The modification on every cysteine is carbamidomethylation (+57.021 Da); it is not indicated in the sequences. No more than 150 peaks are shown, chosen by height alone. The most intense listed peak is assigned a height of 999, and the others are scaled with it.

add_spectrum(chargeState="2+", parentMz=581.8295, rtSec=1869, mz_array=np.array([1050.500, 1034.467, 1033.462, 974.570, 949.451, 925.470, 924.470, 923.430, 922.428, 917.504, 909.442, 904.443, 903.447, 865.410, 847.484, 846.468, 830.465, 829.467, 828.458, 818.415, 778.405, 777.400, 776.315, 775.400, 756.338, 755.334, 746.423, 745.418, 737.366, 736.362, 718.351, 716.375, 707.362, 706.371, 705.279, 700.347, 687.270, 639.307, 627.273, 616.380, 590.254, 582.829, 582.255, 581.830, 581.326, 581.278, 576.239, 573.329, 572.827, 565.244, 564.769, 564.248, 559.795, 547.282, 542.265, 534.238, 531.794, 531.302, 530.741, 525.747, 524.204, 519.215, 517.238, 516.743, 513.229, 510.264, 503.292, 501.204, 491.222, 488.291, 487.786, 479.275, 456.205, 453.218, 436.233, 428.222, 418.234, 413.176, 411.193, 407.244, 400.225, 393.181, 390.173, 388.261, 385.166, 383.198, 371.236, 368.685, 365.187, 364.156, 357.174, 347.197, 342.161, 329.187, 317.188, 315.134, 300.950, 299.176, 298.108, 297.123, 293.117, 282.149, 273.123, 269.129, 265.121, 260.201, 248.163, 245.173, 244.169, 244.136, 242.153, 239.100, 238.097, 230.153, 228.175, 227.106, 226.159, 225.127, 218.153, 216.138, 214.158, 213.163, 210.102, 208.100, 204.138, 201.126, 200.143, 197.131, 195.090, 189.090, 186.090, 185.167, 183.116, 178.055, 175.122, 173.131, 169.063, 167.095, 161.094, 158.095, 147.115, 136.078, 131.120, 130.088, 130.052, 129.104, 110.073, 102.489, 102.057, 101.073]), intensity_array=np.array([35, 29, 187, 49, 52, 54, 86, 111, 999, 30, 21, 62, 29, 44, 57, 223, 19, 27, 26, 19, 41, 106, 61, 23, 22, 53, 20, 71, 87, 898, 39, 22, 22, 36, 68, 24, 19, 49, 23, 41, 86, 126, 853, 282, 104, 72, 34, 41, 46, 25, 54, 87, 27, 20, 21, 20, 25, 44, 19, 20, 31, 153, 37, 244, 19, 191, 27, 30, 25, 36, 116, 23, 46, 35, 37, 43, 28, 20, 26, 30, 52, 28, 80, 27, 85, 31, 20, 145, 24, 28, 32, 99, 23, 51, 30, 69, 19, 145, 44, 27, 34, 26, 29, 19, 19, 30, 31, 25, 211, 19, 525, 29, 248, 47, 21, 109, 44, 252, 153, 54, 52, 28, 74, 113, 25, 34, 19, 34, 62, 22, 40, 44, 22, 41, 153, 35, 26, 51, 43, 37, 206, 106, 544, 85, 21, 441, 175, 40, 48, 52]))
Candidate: TSKTELDQLK [probable, 90%]
Calculated mass: 1161.6241 Da | Mass error: +17.5 ppm | Intensity explained: 19% | Bond coverage: 9 of 9 | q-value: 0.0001 | Protein: Uncharacterized protein (BTBSAS_90058, A0A1D2LPM0) | Location: 77-86 | Taxon: Brochothrix thermosphacta | Precursor neutral mass: 1161.644 Da
Labelled peaks: 147.115 (y1), 260.201 (y2), 388.261 (y3), 503.292 (y4), 616.380 (y5), 745.418 (y6), 846.468 (y7), 974.570 (y8), 487.786 (y8++), 531.302 (y9++), 189.090 (b2), 317.188 (b3), 418.234 (b4), 547.282 (b5), 775.400 (b7), 903.447 (b8), 129.104 (y1-H2O), 130.088 (y1-NH3), 371.236 (y3-NH3), 828.458 (y7-H2O), 479.275 (y8-NH3++), 299.176 (b3-H2O), 400.225 (b4-H2O), 161.094 (a2), 572.827 (parent-H2O++), 581.830 (parent++), 101.073 (immonium Q), 102.057 (immonium E), 488.291 (y8++ isotope), 573.329 (parent-H2O++ isotope), 746.423 (y6 isotope), 829.467 (y7-H2O isotope), 830.465 (y7-H2O 2nd isotope)

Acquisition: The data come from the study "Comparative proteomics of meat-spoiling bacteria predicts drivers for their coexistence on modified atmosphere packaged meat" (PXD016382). Enzymatic digestion was performed using trypsin. Acquired on Q Exactive HF-X with HCD.